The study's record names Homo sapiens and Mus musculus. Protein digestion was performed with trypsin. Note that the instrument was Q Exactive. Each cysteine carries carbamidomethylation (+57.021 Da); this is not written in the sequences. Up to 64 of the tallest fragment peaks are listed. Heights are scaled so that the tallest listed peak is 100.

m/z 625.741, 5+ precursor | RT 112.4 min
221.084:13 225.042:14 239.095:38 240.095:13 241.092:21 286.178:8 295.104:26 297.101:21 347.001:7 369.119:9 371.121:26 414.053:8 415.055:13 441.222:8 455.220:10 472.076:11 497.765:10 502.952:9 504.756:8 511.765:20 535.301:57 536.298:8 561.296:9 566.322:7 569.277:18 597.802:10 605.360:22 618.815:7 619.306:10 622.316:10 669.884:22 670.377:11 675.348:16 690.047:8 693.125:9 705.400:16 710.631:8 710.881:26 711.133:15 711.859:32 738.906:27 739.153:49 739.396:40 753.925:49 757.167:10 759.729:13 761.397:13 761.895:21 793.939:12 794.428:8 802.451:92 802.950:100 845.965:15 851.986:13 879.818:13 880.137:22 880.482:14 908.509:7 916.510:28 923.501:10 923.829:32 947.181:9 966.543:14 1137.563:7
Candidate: TALAMGADRGIHVEVPPAEAERLGPLQVAR
Confidence in the match: 0.90
Competing matches: none in contention
Mods: none
Formula: C135H226N42O41S
Theoretical neutral mass: 3123.6611 Da
Fragment matches:
  286.178 b3
  502.952 y14^3
  535.301 y15^3
  597.802 b12^2
  605.360 y11^2
  669.884 y12^2
  690.047 y19^3
  705.400 y13^2
  711.859 b14^2
  753.925 y14^2
  761.397 b15^2
  761.895 b15^2 M+1
  793.939 y15-NH3^2
  802.451 y15^2
  802.950 y15^2 M+1
  851.986 y16^2
  879.818 y25^3
  916.510 y17^2
  923.501 y26^3
  923.829 y26^3 M+1
  947.181 y27^3